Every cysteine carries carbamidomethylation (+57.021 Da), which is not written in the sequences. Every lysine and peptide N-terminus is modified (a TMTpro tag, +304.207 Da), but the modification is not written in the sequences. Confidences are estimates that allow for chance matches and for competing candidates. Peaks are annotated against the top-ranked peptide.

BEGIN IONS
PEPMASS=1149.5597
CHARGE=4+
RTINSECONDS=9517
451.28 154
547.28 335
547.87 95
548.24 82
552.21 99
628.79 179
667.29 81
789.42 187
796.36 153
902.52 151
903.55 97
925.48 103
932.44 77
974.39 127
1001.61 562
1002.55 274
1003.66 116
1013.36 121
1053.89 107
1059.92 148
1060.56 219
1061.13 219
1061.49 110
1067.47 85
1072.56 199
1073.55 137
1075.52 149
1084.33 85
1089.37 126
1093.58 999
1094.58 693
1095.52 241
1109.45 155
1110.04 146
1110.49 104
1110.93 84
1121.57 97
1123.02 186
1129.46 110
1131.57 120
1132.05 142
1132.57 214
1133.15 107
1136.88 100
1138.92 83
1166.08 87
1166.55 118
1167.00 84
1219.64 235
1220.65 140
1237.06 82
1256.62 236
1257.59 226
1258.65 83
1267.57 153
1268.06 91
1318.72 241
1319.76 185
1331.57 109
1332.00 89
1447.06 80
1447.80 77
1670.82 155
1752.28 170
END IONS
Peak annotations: {"451.28": "y1", "547.28": "y7(2+)", "552.21": "y2", "628.79": "y8(2+)", "667.29": "y3", "789.42": "b4", "796.36": "y4", "902.52": "b5", "903.55": "b5 iso1", "925.48": "y5", "932.44": "b14(2+)", "1001.61": "b6", "1002.55": "b6 iso1", "1072.56": "b7", "1073.55": "b7 iso1", "1075.52": "y7-H2O", "1093.58": "y7", "1094.58": "y7 iso1", "1109.45": "b18(2+)", "1132.57": "y18(2+)", "1166.55": "b19(2+)", "1219.64": "b8", "1220.65": "b8 iso1", "1256.62": "y8", "1257.59": "y8 iso1", "1267.57": "y21(2+)", "1318.72": "b9", "1319.76": "b9 iso1", "1331.57": "y22(2+)"}
Proposed peptides:
* QLQDLVAM[+15.9949]VQDDDAAQGVISASASNLDDFYPAEEDTK at M+1 | likely
* QLQDLVAM[+15.9949]VQ[+0.9840]DDDAAQGVISASASNLDDFYPAEEDTK | unlikely
* QLQDLVAM[+15.9949]VQDDDAAQGVISASASN[+0.9840]LDDFYPAEEDTK | unlikely
Precursor neutral mass: 4594.210 Da (M+1 peak)

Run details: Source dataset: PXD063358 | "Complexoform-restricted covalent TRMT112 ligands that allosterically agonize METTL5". The sample was taken from Homo sapiens. Experimental condition: strain: Ramos; material: cells; extract: streptavidin enrichment of probe-labelled proteins (protein-directed ABPP); method: TMT multiplex, MS3, Orbitrap; multiplexed conditions: DMSO or competitors FWG-1A, FWG-1B, FWG-2A, FWG-2B (50 µM, 3 h) followed by alkyne probes FWG-3A, FWG-3B, FWG-4A, FWG-4B (10 µM, 1 h); fraction: 06. Protease for the digest: trypsin. Fragmented by CID. Low-resolution MS/MS; allow 0.5 m/z on fragment masses.